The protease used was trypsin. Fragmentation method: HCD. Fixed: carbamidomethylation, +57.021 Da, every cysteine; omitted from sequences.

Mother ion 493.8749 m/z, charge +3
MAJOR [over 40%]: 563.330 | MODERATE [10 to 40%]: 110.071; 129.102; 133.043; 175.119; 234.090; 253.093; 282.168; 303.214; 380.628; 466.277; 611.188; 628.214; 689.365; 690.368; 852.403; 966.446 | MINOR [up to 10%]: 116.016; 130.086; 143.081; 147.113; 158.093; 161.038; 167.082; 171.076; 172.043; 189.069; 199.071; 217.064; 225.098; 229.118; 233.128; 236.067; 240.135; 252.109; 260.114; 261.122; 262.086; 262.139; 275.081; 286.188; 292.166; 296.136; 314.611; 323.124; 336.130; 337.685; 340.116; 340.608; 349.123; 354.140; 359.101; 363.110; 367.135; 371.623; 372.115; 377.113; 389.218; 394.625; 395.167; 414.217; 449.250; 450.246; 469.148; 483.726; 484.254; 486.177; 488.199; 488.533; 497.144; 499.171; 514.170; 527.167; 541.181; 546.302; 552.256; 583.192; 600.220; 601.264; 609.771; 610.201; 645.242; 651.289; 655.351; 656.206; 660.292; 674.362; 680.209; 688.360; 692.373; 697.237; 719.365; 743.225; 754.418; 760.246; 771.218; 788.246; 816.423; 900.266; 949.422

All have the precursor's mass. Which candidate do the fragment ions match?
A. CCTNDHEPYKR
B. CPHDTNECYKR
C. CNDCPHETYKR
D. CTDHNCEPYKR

Candidate D, CTDHNCEPYKR. b and y ion matches: 9 for A, 4 for B, 5 for C and 19 for D.

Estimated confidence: 0.99
Peak assignments:
563.33 y4
175.12 y1
133.04 a1
110.07 imm H
466.28 y3
282.17 y4^2
628.21 b5
966.45 y7
253.09 int. DH
303.21 y2
234.09 a2
611.19 b5-NH3
852.40 y6
552.26 y8^2
692.37 y5
546.30 y4-NH3
771.22 b6-NH3
514.17 b4
788.25 b6
314.61 b5^2
286.19 y2-NH3
609.77 y9^2
233.13 int. PY-CO
660.29 y10^2
449.25 y3-NH3
262.09 b2
674.36 y5-H2O
394.63 b6^2
252.11 int. HN
488.53 p-NH3^3 13C
486.18 a4
225.10 int. DH-CO
367.14 int. DHN
354.14 int. TDH
488.20 p-NH3^3
389.22 int. PYK
600.22 a5
336.13 int. TDH-H2O
949.42 y7-NH3
651.29 y10-H2O^2
900.27 b7-NH3
610.20 b5-H2O
292.17 int. YK
483.73 y7^2
377.11 b3
158.09 y1-NH3
541.18 int. HNCE
359.10 b3-H2O
275.08 int. NC
527.17 int. DHNC
337.69 y5-H2O^2
261.12 int. PY
760.25 a6